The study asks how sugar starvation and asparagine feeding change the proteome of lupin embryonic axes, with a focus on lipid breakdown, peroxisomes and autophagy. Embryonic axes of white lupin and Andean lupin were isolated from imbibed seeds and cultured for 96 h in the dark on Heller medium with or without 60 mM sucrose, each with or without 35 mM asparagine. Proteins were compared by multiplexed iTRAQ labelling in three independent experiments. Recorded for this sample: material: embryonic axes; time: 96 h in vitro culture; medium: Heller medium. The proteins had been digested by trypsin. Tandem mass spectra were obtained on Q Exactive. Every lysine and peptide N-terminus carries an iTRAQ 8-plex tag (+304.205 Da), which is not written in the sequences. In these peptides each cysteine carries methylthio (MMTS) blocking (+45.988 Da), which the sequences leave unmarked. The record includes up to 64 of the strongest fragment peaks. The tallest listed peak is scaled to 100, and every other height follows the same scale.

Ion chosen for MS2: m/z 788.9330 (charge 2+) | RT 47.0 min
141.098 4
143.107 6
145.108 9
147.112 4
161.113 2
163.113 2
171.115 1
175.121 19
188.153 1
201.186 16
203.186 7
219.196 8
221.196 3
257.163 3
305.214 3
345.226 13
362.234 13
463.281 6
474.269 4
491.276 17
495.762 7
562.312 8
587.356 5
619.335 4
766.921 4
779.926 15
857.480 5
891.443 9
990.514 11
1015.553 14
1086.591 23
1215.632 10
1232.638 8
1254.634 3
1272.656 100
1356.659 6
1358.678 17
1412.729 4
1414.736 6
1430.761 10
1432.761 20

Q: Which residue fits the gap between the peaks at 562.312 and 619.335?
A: The gap is 57.023, which matches glycine (G), residue mass 57.021.

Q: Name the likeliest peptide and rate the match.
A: GEAGTGNVIEAVR - 99%

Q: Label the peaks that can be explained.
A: 171.115 -> internal-AV | 175.121 -> y1 | 257.163 -> y2-17 | 305.214 -> tag ion | 345.226 -> y3 | 362.234 -> b1 | 463.281 -> a2 | 474.269 -> y4 | 491.276 -> b2 | 562.312 -> b3 | 587.356 -> y5 | 619.335 -> b4 | 779.926 -> p-18^2 | 857.480 -> y8 | 891.443 -> b7 | 990.514 -> b8 | 1015.553 -> y10 | 1086.591 -> y11 | 1215.632 -> y12 | 1232.638 -> b10

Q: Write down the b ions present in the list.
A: b1, b2, b3, b4, b7, b8 and b10.

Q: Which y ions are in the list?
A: y1, y3, y4, y5, y8, y10, y11 and y12.

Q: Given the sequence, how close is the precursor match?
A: Error in ppm: -0.6 (calculated m/z 788.9334).

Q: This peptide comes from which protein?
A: Putative pyridoxal 5'-phosphate synthase (Glutamine hydrolyzing) (Lalb_Chr18g0054921, A0A6A4NV30, Lupinus albus), residues 166 to 178 (not unique: other genes encoding it, 1).